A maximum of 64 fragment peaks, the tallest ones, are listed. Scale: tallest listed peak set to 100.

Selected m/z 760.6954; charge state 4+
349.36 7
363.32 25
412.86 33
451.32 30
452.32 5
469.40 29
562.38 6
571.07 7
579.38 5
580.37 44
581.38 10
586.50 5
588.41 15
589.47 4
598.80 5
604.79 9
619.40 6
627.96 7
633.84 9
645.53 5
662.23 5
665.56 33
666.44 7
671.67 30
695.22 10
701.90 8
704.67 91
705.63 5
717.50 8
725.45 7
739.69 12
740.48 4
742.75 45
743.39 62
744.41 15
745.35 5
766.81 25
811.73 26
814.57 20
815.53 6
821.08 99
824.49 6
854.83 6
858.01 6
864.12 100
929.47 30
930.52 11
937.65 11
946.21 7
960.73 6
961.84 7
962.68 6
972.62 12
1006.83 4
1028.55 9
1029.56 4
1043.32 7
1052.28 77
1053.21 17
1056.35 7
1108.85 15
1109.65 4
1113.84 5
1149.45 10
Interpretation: [TMTpro]-IIGHVLPDK[TMTpro]ETSLVDAYEK[TMTpro]
Posterior probability: 0.99
Mods: a TMTpro tag on the N-terminus, a TMTpro tag on K9 and a TMTpro tag on K19
Formula: C120[13C]21H230N26[15N]6O40
Precursor mass error: +1.7 ppm
Share of listed intensity explained: 81%
Bonds covered: 14 of 18
Organism: Homo sapiens
Neutral mass: 3038.752 Da
Peaks accounted for: 363.32 -> b4^2+, 412.86 -> b5^2+, 451.32 -> y1, 452.32 -> y1 13C, 469.40 -> b6^2+, 562.38 -> y2-18, 580.37 -> y2, 581.38 -> y2 13C, 588.41 -> b3, 589.47 -> b3 13C, 604.79 -> b11^3+, 633.84 -> b12^3+, 665.56 -> y9^2+, 671.67 -> b13^3+, 701.90 -> y13^3+, 704.67 -> b14^3+, 739.69 -> y14^3+, 742.75 -> b15^3+, 743.39 -> y3, 744.41 -> y3 13C, 814.57 -> y4, 815.53 -> y4 13C, 821.08 -> b17^3+, 824.49 -> b5, 864.12 -> b18^3+, 929.47 -> y5, 930.52 -> y5 13C, 937.65 -> b6, 946.21 -> y11^2+, 1028.55 -> y6, 1029.56 -> y6 13C, 1052.28 -> y13^2+, 1056.35 -> b14^2+, 1108.85 -> y14^2+, 1113.84 -> b15^2+, 1149.45 -> b16^2+ or y15-18^2+

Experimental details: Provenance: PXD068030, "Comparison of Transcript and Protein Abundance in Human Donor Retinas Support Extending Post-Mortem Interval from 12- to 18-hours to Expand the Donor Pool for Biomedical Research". organism=Homo sapiens. Sample conditions: material: retina (macular punch inferior to fovea); mixed in multiplex: post-mortem interval 12 h and 18 h, 7 donors; fraction: high pH fraction 32% acetonitrile. Cleavage enzyme: trypsin. These are CID spectra acquired on Orbitrap Eclipse. Fragment tolerance: 0.5 m/z.